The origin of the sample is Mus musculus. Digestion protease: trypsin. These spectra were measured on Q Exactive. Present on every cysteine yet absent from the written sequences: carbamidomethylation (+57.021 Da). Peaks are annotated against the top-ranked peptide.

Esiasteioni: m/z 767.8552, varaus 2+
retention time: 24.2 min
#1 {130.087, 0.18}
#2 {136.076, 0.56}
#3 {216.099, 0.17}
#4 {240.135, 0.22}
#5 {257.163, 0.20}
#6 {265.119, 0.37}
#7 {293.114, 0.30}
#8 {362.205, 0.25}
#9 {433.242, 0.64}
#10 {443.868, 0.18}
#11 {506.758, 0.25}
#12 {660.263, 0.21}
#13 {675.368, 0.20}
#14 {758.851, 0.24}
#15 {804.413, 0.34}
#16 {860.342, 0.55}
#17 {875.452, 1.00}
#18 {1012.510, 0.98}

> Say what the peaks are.
362.21 y3 +SQK
433.24 y4 +A
675.37 y6 +LE
804.41 y7 +E
875.45 y8 +A
1012.51 y9 +H
506.76 y9^2
293.11 b2 +YE
660.26 b5 +ETH
860.34 b7 +AE
130.09 y1-NH3
257.16 y2-H2O
265.12 a2
758.85 p-H2O^2
216.10 int. SQ
136.08 imm Y

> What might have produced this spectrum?
YEETHAELEASQK - 0.99

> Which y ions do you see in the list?
y3, y4, y6, y7, y8 and y9.

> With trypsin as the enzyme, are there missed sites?
Missed sites: 0.